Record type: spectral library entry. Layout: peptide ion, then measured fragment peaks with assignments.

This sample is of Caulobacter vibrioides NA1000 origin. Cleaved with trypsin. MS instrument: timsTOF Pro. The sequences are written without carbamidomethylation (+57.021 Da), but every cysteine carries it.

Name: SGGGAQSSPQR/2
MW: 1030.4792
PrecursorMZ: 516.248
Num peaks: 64
229.132 3
239.082 3
241.094 2 b4-H2O
242.077 3
244.106 2
257.119 2
257.134 2
259.104 5 b4
279.110 2
285.135 4
294.120 3
302.144 14 a5
312.125 6
312.133 6 b5-H2O
315.148 4
330.137 20 b5
343.171 4 y6-NH3²⁺
345.223 24
351.681 3 y6²⁺
355.170 2
356.158 3
356.176 2
362.161 3
369.158 3
373.182 6
383.170 7
396.224 3
397.142 2
401.182 4
414.208 3
414.247 3
415.205 2
415.237 4
433.706 3
434.151 3
435.165 3
440.189 4 b6-H2O
442.239 10
460.254 19
468.775 3
472.743 3
473.215 2
493.899 3
501.257 3
507.735 4 parent-NH3²⁺
508.730 3
518.241 5
522.191 3
557.268 12 y5-NH3
574.295 25 y5
597.275 4
601.166 2
614.290 19
631.316 95
658.337 5
685.333 12 y6-NH3
702.351 100 y6
713.322 2
773.390 25 y7
777.336 3
830.414 19 y8
871.398 3
887.433 8 y9
944.454 11 y10
Confidence: 99%